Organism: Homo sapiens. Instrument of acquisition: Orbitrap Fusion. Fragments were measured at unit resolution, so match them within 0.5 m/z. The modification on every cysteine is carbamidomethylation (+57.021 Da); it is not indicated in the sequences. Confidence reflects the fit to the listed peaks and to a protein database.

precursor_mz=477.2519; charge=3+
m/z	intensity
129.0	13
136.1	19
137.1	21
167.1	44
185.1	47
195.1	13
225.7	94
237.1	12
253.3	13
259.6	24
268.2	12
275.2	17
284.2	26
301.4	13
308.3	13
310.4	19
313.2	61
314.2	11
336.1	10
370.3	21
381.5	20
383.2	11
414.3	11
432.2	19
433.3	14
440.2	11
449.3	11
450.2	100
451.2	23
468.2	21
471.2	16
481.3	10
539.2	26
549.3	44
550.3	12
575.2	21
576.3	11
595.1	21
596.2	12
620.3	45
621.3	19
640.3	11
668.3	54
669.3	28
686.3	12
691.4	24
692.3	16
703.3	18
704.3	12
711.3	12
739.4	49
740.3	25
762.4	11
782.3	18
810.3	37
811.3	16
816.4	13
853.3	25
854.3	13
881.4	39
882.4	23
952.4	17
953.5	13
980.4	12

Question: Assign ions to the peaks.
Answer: [(185.1, "y1 +R(+10.01)"), (313.2, "y3 +GA"), (450.2, "y4 +H"), (549.3, "y5 +V"), (275.2, "y5²⁺"), (620.3, "y6 +A"), (691.4, "y7 +A"), (762.4, "y8 +A"), (268.2, "b2 +TR(+10.01)"), (468.2, "b4 +AE"), (539.2, "b5 +A"), (668.3, "b6 +E"), (739.4, "b7 +A"), (370.3, "b7²⁺"), (810.3, "b8 +A"), (881.4, "b9 +A"), (980.4, "b10 +V"), (167.1, "y1-H2O"), (440.2, "a4"), (640.3, "a6"), (432.2, "y4-H2O or b9-H2O²⁺"), (550.3, "y5 iso1"), (621.3, "y6 iso1"), (669.3, "b6 iso1"), (740.3, "b7 iso1"), (811.3, "b8 iso1"), (882.4, "b9 iso1")]

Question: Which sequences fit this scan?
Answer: TR(+10.01)AEAEAAAVHGAR(+10.01) (prob. 99%)

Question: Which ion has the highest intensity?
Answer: The ion y4 gives the peak at m/z 450.2; it corresponds to the last 4 residues (HGAR), charge 1+.

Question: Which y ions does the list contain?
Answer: y1, y3, y4, y5, y6, y7 and y8.